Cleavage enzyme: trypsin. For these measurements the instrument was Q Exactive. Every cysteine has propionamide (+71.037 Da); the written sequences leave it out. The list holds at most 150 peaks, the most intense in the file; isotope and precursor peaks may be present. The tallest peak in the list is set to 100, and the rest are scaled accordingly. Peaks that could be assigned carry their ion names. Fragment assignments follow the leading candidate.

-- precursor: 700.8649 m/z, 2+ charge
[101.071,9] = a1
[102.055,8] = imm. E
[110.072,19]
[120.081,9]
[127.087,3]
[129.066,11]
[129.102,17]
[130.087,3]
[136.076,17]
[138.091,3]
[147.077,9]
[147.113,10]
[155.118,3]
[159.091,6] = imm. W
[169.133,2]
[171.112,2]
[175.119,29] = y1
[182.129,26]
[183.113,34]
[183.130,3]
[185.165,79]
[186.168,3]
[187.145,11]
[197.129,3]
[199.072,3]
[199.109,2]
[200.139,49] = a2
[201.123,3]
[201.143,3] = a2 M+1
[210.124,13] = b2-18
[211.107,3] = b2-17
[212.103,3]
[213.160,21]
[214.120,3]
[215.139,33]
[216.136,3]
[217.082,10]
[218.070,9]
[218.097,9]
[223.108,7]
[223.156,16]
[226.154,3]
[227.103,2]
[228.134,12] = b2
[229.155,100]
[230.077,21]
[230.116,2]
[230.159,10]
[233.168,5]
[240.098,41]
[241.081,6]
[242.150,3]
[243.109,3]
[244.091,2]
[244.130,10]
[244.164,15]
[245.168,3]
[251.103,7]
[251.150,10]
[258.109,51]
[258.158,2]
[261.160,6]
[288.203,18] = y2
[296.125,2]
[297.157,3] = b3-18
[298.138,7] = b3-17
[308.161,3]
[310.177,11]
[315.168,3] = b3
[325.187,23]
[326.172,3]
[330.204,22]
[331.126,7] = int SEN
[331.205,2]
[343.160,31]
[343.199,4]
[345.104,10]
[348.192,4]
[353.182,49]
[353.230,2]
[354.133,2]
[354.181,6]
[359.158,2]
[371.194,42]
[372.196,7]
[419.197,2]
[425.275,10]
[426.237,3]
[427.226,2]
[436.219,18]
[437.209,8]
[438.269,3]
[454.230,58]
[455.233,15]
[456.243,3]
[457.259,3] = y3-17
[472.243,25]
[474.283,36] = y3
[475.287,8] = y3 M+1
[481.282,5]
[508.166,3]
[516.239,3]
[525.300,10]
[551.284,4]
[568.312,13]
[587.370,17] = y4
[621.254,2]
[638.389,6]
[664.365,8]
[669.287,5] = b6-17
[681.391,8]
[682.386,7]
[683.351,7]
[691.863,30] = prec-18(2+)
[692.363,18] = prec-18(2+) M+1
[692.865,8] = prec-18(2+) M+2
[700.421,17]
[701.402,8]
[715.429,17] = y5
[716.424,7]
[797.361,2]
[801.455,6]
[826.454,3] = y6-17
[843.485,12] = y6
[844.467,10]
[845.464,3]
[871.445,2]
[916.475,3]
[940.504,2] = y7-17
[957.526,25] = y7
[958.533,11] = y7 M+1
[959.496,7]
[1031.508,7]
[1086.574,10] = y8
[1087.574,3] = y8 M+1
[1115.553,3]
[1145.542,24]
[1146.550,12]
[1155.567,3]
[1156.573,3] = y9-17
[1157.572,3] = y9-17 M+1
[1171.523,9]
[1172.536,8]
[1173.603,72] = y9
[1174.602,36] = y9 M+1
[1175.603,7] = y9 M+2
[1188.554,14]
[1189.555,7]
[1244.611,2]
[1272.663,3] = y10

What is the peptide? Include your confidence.
QVSENQQIWLR
Conf.: 90%

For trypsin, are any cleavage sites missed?
Missed sites: 0.

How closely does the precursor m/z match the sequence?
The calculated m/z is 700.8677, so the error is -4.0 ppm.

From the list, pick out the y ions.
y1, y2, y3, y4, y5, y6, y7, y8, y9 and y10.

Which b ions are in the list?
b2 and b3.